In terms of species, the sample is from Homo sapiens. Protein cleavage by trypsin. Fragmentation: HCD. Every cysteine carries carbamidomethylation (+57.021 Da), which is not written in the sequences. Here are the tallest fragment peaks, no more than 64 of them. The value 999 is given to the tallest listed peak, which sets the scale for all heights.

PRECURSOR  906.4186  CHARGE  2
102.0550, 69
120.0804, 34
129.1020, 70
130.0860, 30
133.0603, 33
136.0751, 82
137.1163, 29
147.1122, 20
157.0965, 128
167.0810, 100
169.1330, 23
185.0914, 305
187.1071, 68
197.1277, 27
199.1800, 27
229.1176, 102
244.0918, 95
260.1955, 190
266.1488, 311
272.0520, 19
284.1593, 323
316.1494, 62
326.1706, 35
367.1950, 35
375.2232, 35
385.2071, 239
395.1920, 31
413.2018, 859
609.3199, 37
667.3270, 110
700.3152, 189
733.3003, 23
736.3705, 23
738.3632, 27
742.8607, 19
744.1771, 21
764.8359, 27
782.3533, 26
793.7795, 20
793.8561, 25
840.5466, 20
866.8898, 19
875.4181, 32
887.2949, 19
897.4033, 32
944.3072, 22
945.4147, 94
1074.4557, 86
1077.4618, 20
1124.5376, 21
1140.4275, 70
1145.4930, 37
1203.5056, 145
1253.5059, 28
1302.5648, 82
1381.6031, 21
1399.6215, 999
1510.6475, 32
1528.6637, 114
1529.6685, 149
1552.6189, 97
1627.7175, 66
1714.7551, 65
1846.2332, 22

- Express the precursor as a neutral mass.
  1810.823 Da, which is the difference m/z − 1.00728 multiplied by 2.

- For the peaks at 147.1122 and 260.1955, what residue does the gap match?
  The spacing comes out at 113.0833. That corresponds to leucine or isoleucine (L/I), residue mass 113.0841.

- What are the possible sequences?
  PSVEPVEEYDYEDLK
How sure: probable

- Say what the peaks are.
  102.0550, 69 Imm-E
120.0804, 34 none
129.1020, 70 y1-18
130.0860, 30 y1-17
133.0603, 33 none
136.0751, 82 Imm-Y
137.1163, 29 none
147.1122, 20 y1
157.0965, 128 a2
167.0810, 100 b2-18
169.1330, 23 int. PV-28
185.0914, 305 b2
187.1071, 68 int. SV
197.1277, 27 int. PV
199.1800, 27 none
229.1176, 102 int. VE
244.0918, 95 none
260.1955, 190 y2
266.1488, 311 b3-18
272.0520, 19 none
284.1593, 323 b3
316.1494, 62 int. SVE
326.1706, 35 int. VEP
367.1950, 35 none
375.2232, 35 y3
385.2071, 239 a4
395.1920, 31 b4-18
413.2018, 859 b4
609.3199, 37 b6
667.3270, 110 y5
700.3152, 189 y11(2+)
733.3003, 23 int. PVEEYD
736.3705, 23 none
738.3632, 27 b7
742.8607, 19 none
744.1771, 21 none
764.8359, 27 y12(2+)
782.3533, 26 y6
793.7795, 20 none
793.8561, 25 none
840.5466, 20 none
866.8898, 19 none
875.4181, 32 none
887.2949, 19 none
897.4033, 32 prec-18(2+)
944.3072, 22 none
945.4147, 94 y7
1074.4557, 86 y8
1077.4618, 20 none
1124.5376, 21 none
1140.4275, 70 none
1145.4930, 37 b10
1203.5056, 145 y9
1253.5059, 28 none
1302.5648, 82 y10
1381.6031, 21 y11-18
1399.6215, 999 y11
1510.6475, 32 y12-18
1528.6637, 114 y12
1529.6685, 149 y12+i
1552.6189, 97 b13
1627.7175, 66 y13
1714.7551, 65 y14
1846.2332, 22 none

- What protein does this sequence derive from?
  HBS1-like protein (HBS1L, Q9Y450), residues 48 to 62.

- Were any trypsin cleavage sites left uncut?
  Count: 0.

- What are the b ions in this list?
  b2, b3, b4, b6, b7, b10 and b13.

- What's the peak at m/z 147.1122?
  m/z 147.1122 = y1; the last residue (K), charge 1+.